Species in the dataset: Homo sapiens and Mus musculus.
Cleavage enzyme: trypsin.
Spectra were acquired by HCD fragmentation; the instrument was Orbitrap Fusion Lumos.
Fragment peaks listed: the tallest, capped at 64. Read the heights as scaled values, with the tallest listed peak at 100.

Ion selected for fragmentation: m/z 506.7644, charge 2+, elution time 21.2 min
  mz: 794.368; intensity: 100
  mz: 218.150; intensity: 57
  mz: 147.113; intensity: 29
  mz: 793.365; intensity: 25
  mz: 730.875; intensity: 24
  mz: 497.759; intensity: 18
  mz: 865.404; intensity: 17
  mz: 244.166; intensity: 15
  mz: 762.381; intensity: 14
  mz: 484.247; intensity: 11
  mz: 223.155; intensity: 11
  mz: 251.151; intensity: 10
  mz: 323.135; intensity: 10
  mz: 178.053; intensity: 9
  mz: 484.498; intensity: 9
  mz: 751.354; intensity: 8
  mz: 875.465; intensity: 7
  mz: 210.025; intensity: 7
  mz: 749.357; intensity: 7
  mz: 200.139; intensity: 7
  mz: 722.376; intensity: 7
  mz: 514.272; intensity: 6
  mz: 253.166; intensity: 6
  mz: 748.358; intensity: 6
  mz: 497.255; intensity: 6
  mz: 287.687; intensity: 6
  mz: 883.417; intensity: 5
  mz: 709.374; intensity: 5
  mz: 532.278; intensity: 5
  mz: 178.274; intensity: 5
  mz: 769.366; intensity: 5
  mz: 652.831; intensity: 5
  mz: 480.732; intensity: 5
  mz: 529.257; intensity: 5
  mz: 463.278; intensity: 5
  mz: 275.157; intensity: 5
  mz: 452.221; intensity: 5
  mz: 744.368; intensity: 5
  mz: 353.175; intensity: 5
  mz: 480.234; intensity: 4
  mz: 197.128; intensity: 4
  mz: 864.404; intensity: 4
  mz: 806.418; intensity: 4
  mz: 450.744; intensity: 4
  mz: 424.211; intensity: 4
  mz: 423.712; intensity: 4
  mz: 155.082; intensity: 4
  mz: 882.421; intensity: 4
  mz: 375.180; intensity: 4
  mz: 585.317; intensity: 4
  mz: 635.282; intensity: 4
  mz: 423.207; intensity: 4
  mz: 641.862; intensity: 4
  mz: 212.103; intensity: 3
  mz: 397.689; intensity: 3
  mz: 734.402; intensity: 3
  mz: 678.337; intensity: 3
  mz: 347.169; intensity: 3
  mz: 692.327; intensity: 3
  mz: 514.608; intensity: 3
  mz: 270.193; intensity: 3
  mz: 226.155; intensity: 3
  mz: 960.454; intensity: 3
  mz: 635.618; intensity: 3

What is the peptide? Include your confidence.
HLC[+57.0215]ISGTPK (near certain, 98%)

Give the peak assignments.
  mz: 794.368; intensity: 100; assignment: ?
  mz: 218.150; intensity: 57; assignment: ?
  mz: 147.113; intensity: 29; assignment: y1
  mz: 793.365; intensity: 25; assignment: ?
  mz: 730.875; intensity: 24; assignment: ?
  mz: 497.759; intensity: 18; assignment: precursor-H2O^2
  mz: 865.404; intensity: 17; assignment: ?
  mz: 244.166; intensity: 15; assignment: y2
  mz: 762.381; intensity: 14; assignment: y7
  mz: 484.247; intensity: 11; assignment: ?
  mz: 223.155; intensity: 11; assignment: a2
  mz: 251.151; intensity: 10; assignment: b2
  mz: 323.135; intensity: 10; assignment: ?
  mz: 178.053; intensity: 9; assignment: ?
  mz: 484.498; intensity: 9; assignment: ?
  mz: 751.354; intensity: 8; assignment: b7-H2O
  mz: 875.465; intensity: 7; assignment: y8
  mz: 210.025; intensity: 7; assignment: ?
  mz: 749.357; intensity: 7; assignment: ?
  mz: 200.139; intensity: 7; assignment: ?
  mz: 722.376; intensity: 7; assignment: ?
  mz: 514.272; intensity: 6; assignment: ?
  mz: 253.166; intensity: 6; assignment: ?
  mz: 748.358; intensity: 6; assignment: ?
  mz: 497.255; intensity: 6; assignment: ?
  mz: 287.687; intensity: 6; assignment: ?
  mz: 883.417; intensity: 5; assignment: ?
  mz: 709.374; intensity: 5; assignment: ?
  mz: 532.278; intensity: 5; assignment: ?
  mz: 178.274; intensity: 5; assignment: ?
  mz: 769.366; intensity: 5; assignment: b7
  mz: 652.831; intensity: 5; assignment: ?
  mz: 480.732; intensity: 5; assignment: ?
  mz: 529.257; intensity: 5; assignment: ?
  mz: 463.278; intensity: 5; assignment: ?
  mz: 275.157; intensity: 5; assignment: ?
  mz: 452.221; intensity: 5; assignment: ?
  mz: 744.368; intensity: 5; assignment: y7-H2O
  mz: 353.175; intensity: 5; assignment: ?
  mz: 480.234; intensity: 4; assignment: ?
  mz: 197.128; intensity: 4; assignment: ?
  mz: 864.404; intensity: 4; assignment: ?
  mz: 806.418; intensity: 4; assignment: ?
  mz: 450.744; intensity: 4; assignment: ?
  mz: 424.211; intensity: 4; assignment: ?
  mz: 423.712; intensity: 4; assignment: ?
  mz: 155.082; intensity: 4; assignment: ?
  mz: 882.421; intensity: 4; assignment: ?
  mz: 375.180; intensity: 4; assignment: ?
  mz: 585.317; intensity: 4; assignment: ?
  mz: 635.282; intensity: 4; assignment: ?
  mz: 423.207; intensity: 4; assignment: ?
  mz: 641.862; intensity: 4; assignment: ?
  mz: 212.103; intensity: 3; assignment: ?
  mz: 397.689; intensity: 3; assignment: ?
  mz: 734.402; intensity: 3; assignment: ?
  mz: 678.337; intensity: 3; assignment: ?
  mz: 347.169; intensity: 3; assignment: ?
  mz: 692.327; intensity: 3; assignment: ?
  mz: 514.608; intensity: 3; assignment: ?
  mz: 270.193; intensity: 3; assignment: ?
  mz: 226.155; intensity: 3; assignment: y2-H2O
  mz: 960.454; intensity: 3; assignment: ?
  mz: 635.618; intensity: 3; assignment: ?

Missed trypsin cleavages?
Zero.